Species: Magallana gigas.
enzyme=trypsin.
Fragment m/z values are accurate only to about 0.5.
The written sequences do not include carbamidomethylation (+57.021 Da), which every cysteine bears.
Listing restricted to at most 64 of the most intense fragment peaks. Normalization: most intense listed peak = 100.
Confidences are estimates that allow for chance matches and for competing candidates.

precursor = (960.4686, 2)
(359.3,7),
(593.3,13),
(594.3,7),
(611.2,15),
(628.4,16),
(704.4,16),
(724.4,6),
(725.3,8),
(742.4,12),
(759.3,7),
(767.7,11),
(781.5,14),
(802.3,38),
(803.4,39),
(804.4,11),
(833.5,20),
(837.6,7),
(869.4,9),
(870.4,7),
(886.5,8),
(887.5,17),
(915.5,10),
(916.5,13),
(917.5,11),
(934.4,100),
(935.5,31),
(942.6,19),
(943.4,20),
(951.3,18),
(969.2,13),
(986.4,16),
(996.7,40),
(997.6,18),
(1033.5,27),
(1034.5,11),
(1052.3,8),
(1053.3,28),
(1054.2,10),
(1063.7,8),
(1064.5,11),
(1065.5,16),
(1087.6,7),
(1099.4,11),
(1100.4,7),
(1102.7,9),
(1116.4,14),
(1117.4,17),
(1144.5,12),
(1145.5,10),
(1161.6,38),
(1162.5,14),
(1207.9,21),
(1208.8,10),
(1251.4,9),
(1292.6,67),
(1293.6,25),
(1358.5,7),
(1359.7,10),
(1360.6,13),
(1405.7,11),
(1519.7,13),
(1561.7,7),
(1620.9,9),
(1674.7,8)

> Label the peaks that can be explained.
359.3 y3 | 611.2 b6-17 | 628.4 b6 | 704.4 y6 | 742.4 b7-17 | 759.3 b7 | 833.5 y7 | 869.4 b8-18 | 887.5 b8 | 916.5 y8-18 | 934.4 y8 | 935.5 y8 M+1 | 951.3 precursor-18^2 | 986.4 b9 | 1033.5 y9 | 1034.5 y9 M+1 | 1087.6 b10 | 1144.5 y10-17 | 1145.5 y10-17 M+1 | 1161.6 y10 | 1162.5 y10 M+1 | 1292.6 y11 | 1293.6 y11 M+1 | 1358.5 b12-18 | 1359.7 b12-17 | 1405.7 y12 | 1519.7 y13 | 1561.7 b14 | 1620.9 y14 | 1674.7 b15

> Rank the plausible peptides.
NGQTNIMQVTECNAIVK
Certainty: near certain

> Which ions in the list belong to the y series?
y3, y6, y7, y8, y9, y10, y11, y12, y13 and y14.

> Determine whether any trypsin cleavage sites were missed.
No site was missed.